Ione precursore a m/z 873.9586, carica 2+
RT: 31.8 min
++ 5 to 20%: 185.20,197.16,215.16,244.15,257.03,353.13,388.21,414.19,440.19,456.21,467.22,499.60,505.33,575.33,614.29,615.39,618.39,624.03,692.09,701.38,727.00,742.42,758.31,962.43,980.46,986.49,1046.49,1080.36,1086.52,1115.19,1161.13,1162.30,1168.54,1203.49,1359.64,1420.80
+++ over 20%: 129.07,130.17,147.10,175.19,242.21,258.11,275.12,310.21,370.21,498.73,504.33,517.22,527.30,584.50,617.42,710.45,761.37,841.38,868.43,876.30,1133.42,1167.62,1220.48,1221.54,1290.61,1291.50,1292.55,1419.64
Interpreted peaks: y1+ 147.10 | y2+ 275.12 | y3+ 388.21 | y4+ 517.22 | y6+ 761.37 | y7+ 876.30 | y9+ 1046.49 | y10+ 1133.42 | y11+ 1220.48 | y12+ 1291.50 | y13+ 1419.64 | y13++ 710.45 | b2+ 215.16 | b4+ 456.21 | b5+ 527.30 | b6+ 614.29 | b7+ 701.38 | b8+ 758.31 | b10+ 986.49 | b13+ 1359.64 | y1-H2O+ 129.07 | y2-H2O+ 257.03 | y2-NH3+ 258.11 | y3-H2O+ 370.21 | y11-NH3+ 1203.49 | b3-H2O+ 310.21 | y11+ isotope 1221.54 | y12+ isotope 1292.55 | y13+ isotope 1420.80
Suggested sequence: ITIKASSGLN(deam)EDEIQK [99%]
Mods: deamidation on N10
Molecular formula: C74H127N19O29
Precursor error: -1.2 ppm
Bonds covered: 13 of 15

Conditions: The digestion used trypsin. These are HCD spectra acquired on Orbitrap Fusion. The fragment scans are low resolution (about ±0.5 m/z).